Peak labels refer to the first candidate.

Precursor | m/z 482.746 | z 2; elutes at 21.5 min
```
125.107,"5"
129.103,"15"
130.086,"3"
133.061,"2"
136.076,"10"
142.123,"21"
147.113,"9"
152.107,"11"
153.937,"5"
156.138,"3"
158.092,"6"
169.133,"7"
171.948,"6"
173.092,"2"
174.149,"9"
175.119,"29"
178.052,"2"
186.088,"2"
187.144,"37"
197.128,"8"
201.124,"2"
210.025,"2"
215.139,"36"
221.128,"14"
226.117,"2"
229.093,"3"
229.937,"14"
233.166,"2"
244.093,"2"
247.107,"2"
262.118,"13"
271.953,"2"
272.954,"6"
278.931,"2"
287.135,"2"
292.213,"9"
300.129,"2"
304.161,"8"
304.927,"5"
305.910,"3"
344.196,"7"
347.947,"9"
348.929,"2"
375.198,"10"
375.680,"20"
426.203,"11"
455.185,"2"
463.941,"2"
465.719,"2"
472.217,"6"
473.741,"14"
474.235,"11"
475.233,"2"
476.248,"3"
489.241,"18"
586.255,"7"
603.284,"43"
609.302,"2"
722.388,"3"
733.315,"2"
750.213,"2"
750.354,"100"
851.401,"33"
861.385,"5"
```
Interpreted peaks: y1 +R = 175.119, y2 +E = 304.161, y3 +A = 375.198, y4 +N = 489.241, y5 +N = 603.284, y6 +F = 750.354, y6(2+) = 375.680, y7 +T = 851.401, y7(2+) = 426.203, b2 +LT = 215.139, b4 +FN = 476.248, y1-17 = 158.092, y2-17 = 287.135, y4-17 = 472.217, y5-17 = 586.255, b2-18 = 197.128, b3-18 = 344.196, a2 = 187.144, precursor-18(2+) = 473.741, precursor-17(2+) = 474.235, internal NA = 186.088, internal NN = 229.093, internal FN = 262.118, internal NNA = 300.129
Peptide call: LTFNNAER
Estimated probability: 99%
Close rivals: none
Formula: C41H65N13O14; Calculated monoisotopic mass: 963.4774 Da; Explained intensity: 67%; Cleavages seen: 7 of 7; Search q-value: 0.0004; Measured neutral mass: 963.477 Da

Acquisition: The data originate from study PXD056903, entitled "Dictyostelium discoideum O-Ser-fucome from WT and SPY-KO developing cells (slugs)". The sample was prepared from Dictyostelium discoideum. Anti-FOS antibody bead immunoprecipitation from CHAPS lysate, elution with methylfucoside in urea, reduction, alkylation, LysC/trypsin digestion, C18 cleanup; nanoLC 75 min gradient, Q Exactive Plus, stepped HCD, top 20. Sample conditions: strain: AX3; genotype: wild type; treatment: immunoprecipitation with anti-O-Ser-fucose antibody; extract: anti-FOS immunoprecipitate. Enzymatic digestion was performed using trypsin. Measured on Q Exactive Plus (HCD).